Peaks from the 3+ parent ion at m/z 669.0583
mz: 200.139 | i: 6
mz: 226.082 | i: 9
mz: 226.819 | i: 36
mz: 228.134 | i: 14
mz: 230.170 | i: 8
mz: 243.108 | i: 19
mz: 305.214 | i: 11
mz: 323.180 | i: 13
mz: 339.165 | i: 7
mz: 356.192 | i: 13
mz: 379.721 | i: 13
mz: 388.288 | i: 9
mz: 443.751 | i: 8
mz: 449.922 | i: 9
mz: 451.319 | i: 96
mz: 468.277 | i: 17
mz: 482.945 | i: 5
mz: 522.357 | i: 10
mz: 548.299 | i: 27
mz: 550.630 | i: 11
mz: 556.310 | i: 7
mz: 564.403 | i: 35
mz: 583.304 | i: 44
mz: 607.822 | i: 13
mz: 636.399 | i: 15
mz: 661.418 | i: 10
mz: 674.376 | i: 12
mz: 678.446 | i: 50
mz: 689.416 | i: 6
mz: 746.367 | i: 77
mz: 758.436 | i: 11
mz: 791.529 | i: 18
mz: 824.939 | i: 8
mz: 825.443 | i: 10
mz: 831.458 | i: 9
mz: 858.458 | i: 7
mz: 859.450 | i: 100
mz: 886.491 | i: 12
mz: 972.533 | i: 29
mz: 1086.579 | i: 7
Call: (tmtpro)-YN(deam)YLINQLNIK(tmtpro)
Estimated probability: 0.99
Modifications: a TMTpro tag on the N-terminus, deamidation on N2 and a TMTpro tag on K11
Formula: C81[13C]14H151N17[15N]4O25
Precursor mass error: -0.5 ppm
Order not shown by the fragments: none
Interpreted peaks:
b4	859.450
y1	451.319
b3	746.367
y3	678.446
b2	583.304
y2	564.403
b5	972.533
int NQ	243.108
y4	791.529
b1	468.277
int IN	228.134
int INQ	356.192
tag ion	305.214
y3-NH3	661.418
a4	831.458
b6	1086.579
int IN-CO	200.139

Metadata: The proteins were cleaved with trypsin. Acquisition was done on Orbitrap Fusion Lumos.